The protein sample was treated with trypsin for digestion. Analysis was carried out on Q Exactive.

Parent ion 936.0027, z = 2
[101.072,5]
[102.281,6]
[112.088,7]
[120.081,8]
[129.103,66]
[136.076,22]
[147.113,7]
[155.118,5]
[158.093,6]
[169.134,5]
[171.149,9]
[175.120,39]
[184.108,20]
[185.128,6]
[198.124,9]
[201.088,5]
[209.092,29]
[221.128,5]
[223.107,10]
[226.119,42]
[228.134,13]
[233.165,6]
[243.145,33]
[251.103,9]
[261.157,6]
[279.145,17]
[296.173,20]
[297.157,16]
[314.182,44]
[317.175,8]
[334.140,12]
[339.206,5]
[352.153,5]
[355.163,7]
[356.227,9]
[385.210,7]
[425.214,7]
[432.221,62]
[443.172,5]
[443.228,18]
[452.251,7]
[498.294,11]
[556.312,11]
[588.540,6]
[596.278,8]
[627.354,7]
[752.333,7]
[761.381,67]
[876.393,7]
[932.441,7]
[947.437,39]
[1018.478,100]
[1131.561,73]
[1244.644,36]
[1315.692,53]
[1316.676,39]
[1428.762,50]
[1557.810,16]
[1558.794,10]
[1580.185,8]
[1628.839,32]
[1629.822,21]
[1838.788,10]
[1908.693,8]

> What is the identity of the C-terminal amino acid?
Arginine [R].

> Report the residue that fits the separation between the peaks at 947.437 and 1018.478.
Spacing 71.041 -> alanine (A), residue mass 71.037.

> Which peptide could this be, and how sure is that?
NKAEIALLAADLTDQER
ID confidence: confident, 99%

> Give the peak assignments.
175.120,y1
432.221,y3
761.381,y6
876.393,y7
947.437,y8
1018.478,y9
1131.561,y10
1244.644,y11
1315.692,y12
1428.762,y13
1557.810,y14
1628.839,y15
243.145,b2
314.182,b3
443.228,b4
556.312,b5
627.354,b6
498.294,b10++
158.093,y1-NH3
226.119,b2-NH3
296.173,b3-H2O
297.157,b3-NH3
425.214,b4-H2O
185.128,int IA
201.088,int AE
385.210,int AEIA
101.072,Q immonium
112.088,R-NH3 immonium